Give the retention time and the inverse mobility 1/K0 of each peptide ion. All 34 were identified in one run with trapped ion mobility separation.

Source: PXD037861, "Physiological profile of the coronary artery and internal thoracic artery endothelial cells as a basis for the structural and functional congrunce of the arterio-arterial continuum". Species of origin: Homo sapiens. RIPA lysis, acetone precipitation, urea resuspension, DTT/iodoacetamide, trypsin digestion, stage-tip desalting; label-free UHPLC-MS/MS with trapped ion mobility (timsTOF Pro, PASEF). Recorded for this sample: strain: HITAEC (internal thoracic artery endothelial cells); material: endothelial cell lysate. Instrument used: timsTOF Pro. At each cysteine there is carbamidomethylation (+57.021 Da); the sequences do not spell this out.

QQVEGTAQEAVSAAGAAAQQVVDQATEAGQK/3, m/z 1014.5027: 39.6 min, 1/K0 1.250
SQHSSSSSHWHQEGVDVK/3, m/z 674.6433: 8.5 min, 1/K0 0.912
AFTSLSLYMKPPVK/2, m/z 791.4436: 29.2 min, 1/K0 1.139
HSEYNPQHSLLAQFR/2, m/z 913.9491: 21.6 min, 1/K0 1.138
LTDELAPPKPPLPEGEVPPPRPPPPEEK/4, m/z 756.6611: 25.9 min, 1/K0 1.064
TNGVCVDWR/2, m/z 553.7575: 18.3 min, 1/K0 0.883
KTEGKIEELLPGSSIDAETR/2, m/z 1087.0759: 22.8 min, 1/K0 1.230
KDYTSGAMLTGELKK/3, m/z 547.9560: 16.9 min, 1/K0 0.876
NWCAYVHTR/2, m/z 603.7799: 17.6 min, 1/K0 0.948
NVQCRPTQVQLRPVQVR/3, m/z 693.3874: 16.4 min, 1/K0 0.963
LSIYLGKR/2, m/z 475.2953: 14.8 min, 1/K0 0.863
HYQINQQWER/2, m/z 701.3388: 14.9 min, 1/K0 0.986
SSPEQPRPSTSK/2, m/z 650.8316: 6.7 min, 1/K0 0.944
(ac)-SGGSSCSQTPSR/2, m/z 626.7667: 7.2 min, 1/K0 0.938
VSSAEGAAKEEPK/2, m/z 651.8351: 7.1 min, 1/K0 1.011
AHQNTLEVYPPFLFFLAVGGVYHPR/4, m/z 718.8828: 46.9 min, 1/K0 1.010
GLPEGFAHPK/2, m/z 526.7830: 14.7 min, 1/K0 0.900
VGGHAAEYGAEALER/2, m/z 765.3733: 14.9 min, 1/K0 1.040
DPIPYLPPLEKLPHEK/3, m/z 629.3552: 30.3 min, 1/K0 0.858
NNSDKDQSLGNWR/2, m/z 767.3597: 13.0 min, 1/K0 1.018
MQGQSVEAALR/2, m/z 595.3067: 15.8 min, 1/K0 0.939
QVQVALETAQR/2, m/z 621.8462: 15.5 min, 1/K0 0.945
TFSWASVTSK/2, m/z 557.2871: 24.3 min, 1/K0 0.889
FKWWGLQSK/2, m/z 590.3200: 26.8 min, 1/K0 0.920
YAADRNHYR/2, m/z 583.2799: 6.8 min, 1/K0 0.904
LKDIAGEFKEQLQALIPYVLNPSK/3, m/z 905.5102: 46.4 min, 1/K0 1.029
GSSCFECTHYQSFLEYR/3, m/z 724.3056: 26.8 min, 1/K0 0.913
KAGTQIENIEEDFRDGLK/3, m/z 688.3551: 28.1 min, 1/K0 0.919
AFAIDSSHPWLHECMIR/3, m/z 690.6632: 27.8 min, 1/K0 0.934
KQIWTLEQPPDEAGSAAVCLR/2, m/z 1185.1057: 28.1 min, 1/K0 1.264
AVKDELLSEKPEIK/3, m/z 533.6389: 17.9 min, 1/K0 0.908
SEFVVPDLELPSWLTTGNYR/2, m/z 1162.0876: 46.1 min, 1/K0 1.253
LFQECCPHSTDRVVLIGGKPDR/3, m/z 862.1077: 19.1 min, 1/K0 1.089
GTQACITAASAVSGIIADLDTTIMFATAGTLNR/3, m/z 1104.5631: 47.9 min, 1/K0 1.265